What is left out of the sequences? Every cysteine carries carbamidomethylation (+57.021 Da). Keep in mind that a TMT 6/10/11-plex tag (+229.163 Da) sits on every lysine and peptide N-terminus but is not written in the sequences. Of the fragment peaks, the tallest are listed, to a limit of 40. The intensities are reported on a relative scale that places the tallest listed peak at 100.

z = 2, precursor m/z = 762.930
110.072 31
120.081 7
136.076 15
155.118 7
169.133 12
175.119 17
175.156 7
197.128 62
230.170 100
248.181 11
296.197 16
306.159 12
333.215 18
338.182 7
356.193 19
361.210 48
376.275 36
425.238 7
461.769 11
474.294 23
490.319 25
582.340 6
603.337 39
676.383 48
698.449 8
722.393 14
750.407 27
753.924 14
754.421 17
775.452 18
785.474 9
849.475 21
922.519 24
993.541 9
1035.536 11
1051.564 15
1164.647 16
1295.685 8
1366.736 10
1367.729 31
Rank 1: MLEFVGENK 99%
Modified residues: only the fixed ones
Bond coverage: 7 of 8
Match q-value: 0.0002
Observed mass: 1523.845 Da
Residues whose order the peaks leave open: G6-E7
Annotation: immonium F 120.081, intact tag 230.170, a1 333.215, b1 361.210, y1 376.275, b2 474.294, y2 490.319, b3 603.337, y4 676.383, b4 750.407, parent-18^2 753.924, parent-17^2 754.421, y5 775.452, b5 849.475, y6 922.519, b7 1035.536, y7 1051.564, y8 1164.647

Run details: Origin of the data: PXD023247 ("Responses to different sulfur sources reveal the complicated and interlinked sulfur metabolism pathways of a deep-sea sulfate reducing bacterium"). Sample source (organism): Oceanidesulfovibrio marinus. Proteins were digested with trypsin. Instrument: Q Exactive Plus, HCD.